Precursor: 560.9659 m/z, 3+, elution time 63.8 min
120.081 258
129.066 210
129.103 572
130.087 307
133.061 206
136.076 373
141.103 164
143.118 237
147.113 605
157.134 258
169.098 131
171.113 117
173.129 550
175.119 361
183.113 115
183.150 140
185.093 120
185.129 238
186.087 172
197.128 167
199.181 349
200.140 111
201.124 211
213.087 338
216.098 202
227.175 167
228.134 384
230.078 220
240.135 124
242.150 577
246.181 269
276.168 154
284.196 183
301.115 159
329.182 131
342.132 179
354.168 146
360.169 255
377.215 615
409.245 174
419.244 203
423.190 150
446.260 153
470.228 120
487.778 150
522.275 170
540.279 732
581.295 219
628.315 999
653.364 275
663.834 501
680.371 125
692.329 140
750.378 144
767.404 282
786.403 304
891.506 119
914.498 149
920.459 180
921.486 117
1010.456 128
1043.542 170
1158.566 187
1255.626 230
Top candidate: AGLIAPDEKTFEYVK [99%]
Mods: none
Chemical formula: C78H121N17O24
Measured neutral mass: 1679.876 Da
Order not shown by the fragments: A1-G2, T10-E12
Interpreted peaks:
120.081 → F immonium
129.066 → b2
129.103 → y1-H2O
130.087 → y1-NH3
136.076 → Y immonium
147.113 → y1
242.150 → b3
246.181 → y2
284.196 → GLI internal
342.132 → PDE internal
409.245 → y3
470.228 → PDEK internal
522.275 → y8 2+
628.315 → y10 2+
663.834 → y11 2+
786.403 → y6
914.498 → y7
1043.542 → y8
1158.566 → y9
1255.626 → y10

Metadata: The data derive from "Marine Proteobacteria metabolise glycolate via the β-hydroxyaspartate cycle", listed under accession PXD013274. The sample was sourced from Paracoccus denitrificans PD1222. Recorded for this sample: strain: PD1222; material: cells; time: mid-exponential phase; extract: SDS lysate, tryptic peptides (SP3). The peptides result from digestion with trypsin. Recorded on Q Exactive.